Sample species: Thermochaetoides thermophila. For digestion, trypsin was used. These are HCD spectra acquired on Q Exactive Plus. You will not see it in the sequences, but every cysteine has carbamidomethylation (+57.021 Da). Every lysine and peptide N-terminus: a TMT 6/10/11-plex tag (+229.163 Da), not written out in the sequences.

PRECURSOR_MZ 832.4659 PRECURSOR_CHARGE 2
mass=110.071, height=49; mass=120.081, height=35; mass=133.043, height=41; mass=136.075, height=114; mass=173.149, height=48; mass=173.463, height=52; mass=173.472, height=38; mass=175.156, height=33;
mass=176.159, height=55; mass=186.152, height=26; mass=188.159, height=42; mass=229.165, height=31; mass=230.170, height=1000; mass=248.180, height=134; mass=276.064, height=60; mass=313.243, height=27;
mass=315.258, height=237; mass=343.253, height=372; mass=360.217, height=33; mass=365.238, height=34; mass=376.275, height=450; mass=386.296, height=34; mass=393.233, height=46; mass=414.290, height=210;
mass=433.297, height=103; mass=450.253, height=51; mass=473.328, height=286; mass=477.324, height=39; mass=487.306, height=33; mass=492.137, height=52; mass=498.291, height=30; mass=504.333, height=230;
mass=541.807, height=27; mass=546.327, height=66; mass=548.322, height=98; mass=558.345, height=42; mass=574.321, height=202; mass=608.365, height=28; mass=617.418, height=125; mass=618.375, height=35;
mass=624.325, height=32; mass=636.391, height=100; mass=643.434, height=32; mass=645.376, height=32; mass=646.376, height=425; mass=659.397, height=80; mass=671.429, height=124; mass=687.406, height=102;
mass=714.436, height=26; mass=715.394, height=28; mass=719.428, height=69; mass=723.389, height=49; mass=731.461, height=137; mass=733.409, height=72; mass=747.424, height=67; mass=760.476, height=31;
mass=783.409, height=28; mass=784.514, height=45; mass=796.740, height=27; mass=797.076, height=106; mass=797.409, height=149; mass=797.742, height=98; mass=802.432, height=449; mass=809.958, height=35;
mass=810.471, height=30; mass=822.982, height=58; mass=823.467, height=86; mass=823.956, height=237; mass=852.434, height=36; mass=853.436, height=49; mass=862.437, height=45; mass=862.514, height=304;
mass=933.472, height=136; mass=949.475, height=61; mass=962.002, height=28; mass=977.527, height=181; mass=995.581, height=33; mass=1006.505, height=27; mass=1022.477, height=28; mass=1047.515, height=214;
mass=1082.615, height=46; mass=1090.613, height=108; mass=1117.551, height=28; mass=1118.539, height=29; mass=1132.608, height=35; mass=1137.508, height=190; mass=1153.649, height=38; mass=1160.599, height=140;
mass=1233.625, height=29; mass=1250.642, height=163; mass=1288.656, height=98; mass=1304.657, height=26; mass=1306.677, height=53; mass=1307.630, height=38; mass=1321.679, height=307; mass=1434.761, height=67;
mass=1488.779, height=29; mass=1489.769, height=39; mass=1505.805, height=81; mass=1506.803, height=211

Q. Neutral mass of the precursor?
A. (m/z − 1.00728) × 2 = 1662.917 Da.

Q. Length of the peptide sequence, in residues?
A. Peptide length = 10 residues.

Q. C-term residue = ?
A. K = lysine.

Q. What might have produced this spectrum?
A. IACLDMNLQK
Certainty: 0.99

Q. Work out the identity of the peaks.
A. y1+ (376.28), y2+ (504.33), y3+ (617.42), y4+ (731.46), y6+ (977.53), y7+ (1090.61), y8+ (1250.64), y9+ (1321.68), b1+ (343.25), b2+ (414.29), b3+ (574.32), b4+ (687.41), b5+ (802.43), b6+ (933.47), b7+ (1047.52), b8+ (1160.60), b9+ (1288.66), y2-NH3+ (487.31), y4-NH3+ (714.44), y8-NH3+ (1233.63), y9-NH3+ (1304.66), a1+ (315.26), a2+ (386.30), a3+ (546.33), a8+ (1132.61), parent-H2O++ (823.47), parent-NH3++ (823.96), imm C(cam) (133.04), whole tag (230.17)